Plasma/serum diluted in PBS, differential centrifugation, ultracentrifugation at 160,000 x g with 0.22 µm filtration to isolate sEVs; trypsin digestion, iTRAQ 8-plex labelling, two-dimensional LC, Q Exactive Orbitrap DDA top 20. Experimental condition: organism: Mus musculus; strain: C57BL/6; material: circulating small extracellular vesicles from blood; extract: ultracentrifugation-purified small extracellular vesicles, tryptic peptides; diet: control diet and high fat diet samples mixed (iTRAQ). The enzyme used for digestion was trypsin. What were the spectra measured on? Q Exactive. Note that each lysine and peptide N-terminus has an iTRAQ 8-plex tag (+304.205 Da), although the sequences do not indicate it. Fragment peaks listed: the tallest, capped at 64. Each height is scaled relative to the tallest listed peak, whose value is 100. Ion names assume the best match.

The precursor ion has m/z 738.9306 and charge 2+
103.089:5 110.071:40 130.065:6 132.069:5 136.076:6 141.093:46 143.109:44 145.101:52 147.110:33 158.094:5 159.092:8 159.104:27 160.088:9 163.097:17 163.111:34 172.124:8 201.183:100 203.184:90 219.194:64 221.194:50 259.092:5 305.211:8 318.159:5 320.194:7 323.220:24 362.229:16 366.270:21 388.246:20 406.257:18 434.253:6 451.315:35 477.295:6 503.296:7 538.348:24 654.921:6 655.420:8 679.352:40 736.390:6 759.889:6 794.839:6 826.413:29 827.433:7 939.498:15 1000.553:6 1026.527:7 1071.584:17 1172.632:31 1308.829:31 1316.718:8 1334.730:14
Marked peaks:
| m/z | ion |
|---|---|
| 305.211 | tag ion |
| 406.257 | b1+ |
| 451.315 | y1+ |
| 477.295 | b2+ |
| 538.348 | y2+ |
| 679.352 | b4+ |
| 826.413 | b5+ |
| 939.498 | b6+ |
| 1000.553 | y6+ |
| 1026.527 | b7+ |
| 1071.584 | y7+ |
Top candidate: TASDFISK (prob. 0.99)
Modifications: only the fixed ones; Elemental formula: C52[13C]14H109N15[15N]2O20; Error: +1.4 ppm; Share of listed intensity explained: 19%; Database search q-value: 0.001